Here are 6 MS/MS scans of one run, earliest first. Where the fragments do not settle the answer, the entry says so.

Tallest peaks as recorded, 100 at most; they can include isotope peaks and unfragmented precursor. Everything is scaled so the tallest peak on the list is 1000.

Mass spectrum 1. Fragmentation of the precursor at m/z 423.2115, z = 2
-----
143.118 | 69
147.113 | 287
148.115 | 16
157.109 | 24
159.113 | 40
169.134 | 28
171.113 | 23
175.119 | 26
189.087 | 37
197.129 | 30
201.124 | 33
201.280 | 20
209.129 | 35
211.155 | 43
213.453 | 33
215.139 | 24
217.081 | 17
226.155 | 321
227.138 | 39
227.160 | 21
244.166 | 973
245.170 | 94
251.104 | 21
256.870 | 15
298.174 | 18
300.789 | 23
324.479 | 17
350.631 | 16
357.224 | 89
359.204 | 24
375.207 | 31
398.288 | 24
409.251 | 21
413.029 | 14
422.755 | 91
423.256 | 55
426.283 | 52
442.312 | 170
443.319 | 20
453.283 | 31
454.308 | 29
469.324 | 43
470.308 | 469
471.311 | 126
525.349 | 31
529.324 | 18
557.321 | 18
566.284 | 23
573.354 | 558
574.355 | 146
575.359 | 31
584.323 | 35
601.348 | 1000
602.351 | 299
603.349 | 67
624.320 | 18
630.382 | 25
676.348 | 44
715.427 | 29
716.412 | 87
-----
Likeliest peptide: unknown

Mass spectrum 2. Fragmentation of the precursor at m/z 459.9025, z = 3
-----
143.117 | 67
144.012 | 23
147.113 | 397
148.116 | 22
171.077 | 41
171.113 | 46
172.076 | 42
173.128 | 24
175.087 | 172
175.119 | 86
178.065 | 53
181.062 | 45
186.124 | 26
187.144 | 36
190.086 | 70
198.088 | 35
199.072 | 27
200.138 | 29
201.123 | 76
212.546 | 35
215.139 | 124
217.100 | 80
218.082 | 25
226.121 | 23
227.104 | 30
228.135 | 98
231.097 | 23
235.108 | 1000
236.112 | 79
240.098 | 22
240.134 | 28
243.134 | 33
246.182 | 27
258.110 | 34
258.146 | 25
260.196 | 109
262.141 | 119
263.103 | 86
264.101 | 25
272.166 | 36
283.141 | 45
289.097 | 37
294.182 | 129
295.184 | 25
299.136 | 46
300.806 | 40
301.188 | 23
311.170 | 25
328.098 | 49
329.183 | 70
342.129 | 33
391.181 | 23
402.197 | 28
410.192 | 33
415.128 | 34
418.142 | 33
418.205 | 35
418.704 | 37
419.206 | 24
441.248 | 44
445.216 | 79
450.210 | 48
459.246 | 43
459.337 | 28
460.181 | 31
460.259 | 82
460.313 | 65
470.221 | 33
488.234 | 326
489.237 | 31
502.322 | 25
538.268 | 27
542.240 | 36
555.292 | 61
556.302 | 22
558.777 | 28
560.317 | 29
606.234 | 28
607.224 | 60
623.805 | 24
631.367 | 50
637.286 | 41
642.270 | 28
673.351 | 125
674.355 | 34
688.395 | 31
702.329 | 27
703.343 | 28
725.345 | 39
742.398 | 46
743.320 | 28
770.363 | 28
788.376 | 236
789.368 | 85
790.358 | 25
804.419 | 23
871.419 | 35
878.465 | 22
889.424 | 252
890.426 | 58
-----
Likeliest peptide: unidentified

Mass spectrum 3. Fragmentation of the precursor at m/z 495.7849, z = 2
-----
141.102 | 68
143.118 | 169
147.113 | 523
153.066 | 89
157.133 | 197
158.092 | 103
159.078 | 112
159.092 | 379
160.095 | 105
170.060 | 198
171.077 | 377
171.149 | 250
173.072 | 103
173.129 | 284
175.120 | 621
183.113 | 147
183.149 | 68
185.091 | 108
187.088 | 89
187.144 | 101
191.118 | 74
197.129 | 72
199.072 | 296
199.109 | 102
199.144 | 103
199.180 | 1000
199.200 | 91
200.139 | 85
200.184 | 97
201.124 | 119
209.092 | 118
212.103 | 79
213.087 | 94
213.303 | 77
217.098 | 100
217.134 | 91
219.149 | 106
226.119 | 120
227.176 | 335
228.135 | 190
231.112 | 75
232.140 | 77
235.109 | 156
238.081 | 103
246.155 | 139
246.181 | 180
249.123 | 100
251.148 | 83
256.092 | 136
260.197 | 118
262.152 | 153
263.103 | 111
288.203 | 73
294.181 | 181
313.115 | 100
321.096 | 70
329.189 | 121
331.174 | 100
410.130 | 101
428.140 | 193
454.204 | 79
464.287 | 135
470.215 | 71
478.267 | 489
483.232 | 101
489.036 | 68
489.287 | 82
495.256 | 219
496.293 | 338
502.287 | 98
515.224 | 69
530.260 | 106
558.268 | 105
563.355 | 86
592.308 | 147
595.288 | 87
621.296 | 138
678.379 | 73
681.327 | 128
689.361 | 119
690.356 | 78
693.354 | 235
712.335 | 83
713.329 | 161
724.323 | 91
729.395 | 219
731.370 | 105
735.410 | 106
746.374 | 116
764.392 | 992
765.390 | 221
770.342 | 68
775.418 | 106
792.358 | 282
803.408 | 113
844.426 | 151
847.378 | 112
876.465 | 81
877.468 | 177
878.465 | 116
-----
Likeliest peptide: none found

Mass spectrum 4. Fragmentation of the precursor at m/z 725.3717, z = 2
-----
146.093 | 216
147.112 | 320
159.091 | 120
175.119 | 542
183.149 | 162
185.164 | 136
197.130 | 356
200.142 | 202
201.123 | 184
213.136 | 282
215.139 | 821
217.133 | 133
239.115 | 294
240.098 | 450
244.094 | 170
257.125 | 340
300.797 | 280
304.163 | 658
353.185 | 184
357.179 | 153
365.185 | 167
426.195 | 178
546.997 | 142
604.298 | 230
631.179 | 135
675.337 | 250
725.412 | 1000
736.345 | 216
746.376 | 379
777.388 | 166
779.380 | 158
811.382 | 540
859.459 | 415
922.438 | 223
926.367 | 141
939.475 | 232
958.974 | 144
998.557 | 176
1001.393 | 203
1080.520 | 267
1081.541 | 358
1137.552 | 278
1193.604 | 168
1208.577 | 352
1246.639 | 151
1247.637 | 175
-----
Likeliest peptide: QQLGTSVELEM[+15.9949]AK, likely
Fragment matches: y1 147.112 | y2-NH3 201.123 | b2-H2O 239.115 | b2-NH3 240.098 | b2 257.125 | b3-NH3 353.185 | y3 365.185 | y6 736.345 | y8 922.438 | b9-NH3 939.475 | y10 1080.520 | y11 1193.604

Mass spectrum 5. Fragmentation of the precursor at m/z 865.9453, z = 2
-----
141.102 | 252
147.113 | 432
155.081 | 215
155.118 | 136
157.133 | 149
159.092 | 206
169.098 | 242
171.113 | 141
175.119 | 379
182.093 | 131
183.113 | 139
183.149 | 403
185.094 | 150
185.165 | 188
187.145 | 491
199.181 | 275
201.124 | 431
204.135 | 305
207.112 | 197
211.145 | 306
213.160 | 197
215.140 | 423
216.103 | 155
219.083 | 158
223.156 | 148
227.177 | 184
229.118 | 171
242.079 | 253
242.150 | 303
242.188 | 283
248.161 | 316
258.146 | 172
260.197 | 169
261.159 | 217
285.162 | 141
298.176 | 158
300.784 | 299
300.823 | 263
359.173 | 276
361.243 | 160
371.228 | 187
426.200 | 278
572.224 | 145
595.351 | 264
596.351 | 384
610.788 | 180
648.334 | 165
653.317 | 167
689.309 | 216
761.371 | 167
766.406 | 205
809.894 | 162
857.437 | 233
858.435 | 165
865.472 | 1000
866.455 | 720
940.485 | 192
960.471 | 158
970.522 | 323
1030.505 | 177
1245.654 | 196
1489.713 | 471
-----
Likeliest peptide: unknown

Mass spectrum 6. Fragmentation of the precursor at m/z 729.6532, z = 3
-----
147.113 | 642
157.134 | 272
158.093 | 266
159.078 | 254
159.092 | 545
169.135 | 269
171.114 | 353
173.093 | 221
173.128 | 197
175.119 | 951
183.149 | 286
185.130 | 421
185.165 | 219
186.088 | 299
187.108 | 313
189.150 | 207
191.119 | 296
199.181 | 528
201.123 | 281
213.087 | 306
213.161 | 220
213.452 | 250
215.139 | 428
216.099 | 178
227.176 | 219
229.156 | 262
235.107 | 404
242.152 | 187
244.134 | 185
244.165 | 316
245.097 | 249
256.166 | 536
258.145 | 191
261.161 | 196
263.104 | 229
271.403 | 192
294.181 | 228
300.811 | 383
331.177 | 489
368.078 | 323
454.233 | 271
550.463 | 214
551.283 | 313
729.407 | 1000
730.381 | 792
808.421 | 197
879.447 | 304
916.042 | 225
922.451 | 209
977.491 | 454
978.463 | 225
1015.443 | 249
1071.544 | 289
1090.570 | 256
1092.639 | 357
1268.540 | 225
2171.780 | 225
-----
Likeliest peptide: unidentified

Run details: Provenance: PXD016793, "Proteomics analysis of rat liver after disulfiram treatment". Species sampled: Rattus norvegicus. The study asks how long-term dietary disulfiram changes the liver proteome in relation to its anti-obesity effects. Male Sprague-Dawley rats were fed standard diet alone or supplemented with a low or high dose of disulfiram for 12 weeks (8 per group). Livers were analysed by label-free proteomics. Experimental condition: strain: Sprague-Dawley; material: liver; treatment: disulfiram; dose: 100 mg/kg body weight; medium: standard diet; time: 12 weeks. For digestion, trypsin was used. Fragmentation: HCD; instrument: Q Exactive.